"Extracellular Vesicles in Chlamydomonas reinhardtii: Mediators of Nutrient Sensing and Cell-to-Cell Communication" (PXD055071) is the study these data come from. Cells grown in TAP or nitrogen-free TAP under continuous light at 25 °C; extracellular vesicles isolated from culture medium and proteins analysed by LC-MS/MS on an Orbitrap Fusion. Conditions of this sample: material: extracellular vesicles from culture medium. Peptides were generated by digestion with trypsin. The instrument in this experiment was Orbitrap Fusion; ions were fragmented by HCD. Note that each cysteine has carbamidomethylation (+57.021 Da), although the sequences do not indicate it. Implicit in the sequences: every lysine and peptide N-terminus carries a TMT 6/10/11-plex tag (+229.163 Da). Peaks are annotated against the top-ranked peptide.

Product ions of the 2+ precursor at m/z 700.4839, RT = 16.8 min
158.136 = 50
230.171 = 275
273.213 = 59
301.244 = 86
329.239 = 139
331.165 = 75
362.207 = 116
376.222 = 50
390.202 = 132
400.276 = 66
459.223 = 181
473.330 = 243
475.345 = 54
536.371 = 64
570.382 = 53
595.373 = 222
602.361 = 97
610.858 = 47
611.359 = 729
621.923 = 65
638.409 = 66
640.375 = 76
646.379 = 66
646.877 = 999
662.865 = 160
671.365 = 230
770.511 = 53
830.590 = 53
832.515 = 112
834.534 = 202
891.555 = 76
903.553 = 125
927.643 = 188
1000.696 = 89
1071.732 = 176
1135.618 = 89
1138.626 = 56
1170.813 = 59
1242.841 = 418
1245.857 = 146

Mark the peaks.
| m/z | ion |
|---|---|
| 473.330 | y2 |
| 830.590 | y3 |
| 1000.696 | y5 |
| 1071.732 | y6 |
| 536.371 | y6^2+ |
| 329.239 | b1 |
| 400.276 | b2 |
| 570.382 | b4 |
| 927.643 | b5 |
| 301.244 | a1 |
| 230.171 | intact tag |

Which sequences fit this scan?
VAGLKPK - 0.95

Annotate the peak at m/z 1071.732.
m/z 1071.732 corresponds to y6, i.e. the last 6 residues (AGLKPK), charge 1+.

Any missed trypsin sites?
No site was missed.